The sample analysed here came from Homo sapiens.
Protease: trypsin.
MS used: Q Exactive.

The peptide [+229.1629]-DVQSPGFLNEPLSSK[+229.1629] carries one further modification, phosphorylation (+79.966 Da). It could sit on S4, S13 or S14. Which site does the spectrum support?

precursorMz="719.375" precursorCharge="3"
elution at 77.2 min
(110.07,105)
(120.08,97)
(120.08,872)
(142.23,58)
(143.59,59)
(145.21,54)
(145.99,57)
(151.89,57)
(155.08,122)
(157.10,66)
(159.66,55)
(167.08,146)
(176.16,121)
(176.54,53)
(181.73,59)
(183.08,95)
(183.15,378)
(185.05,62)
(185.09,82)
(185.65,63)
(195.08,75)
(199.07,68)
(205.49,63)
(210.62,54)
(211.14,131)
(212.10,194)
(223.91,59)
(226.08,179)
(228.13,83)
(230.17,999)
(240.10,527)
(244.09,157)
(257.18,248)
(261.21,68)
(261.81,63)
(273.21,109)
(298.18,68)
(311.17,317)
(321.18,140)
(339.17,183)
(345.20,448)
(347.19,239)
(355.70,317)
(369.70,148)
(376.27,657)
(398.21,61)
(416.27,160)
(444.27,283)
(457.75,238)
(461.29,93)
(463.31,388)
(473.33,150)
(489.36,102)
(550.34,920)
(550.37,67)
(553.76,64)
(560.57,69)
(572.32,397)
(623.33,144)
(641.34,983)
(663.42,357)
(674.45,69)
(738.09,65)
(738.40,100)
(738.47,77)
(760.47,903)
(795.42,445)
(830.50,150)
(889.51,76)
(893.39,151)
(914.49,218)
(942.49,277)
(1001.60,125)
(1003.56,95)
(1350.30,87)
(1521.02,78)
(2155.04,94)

The location is S4: [+229.1629]-DVQS[+79.9663]PGFLNEPLSSK[+229.1629]. Take y3+ at 550.34, y4+ at 663.42 and y5+ at 760.47: this evidence fits S4 and not S13. Judged by y2+ at 463.31, y3+ at 550.34 and y5+ at 760.47, the fit is to S4 and not to S14.

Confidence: 0.99
Fragment ions:
- F immonium, 120.08
- int PG, 155.08
- int PL-CO, 183.15
- int PL, 211.14
- int NE-H2O, 226.08
- int VQ, 228.13
- whole tag, 230.17
- int NE, 244.09
- int PLS, 298.18
- b1+, 345.20
- y1+, 376.27
- a2+, 416.27
- b2+, 444.27
- y2+, 463.31
- y3+, 550.34
- b3+, 572.32
- b4-H3PO4+, 641.34
- y4+, 663.42
- b5-H3PO4+, 738.40
- y5+, 760.47
- b6-H3PO4+, 795.42
- y6+, 889.51
- b6+, 893.39
- b7-H3PO4+, 942.49
- y7+, 1003.56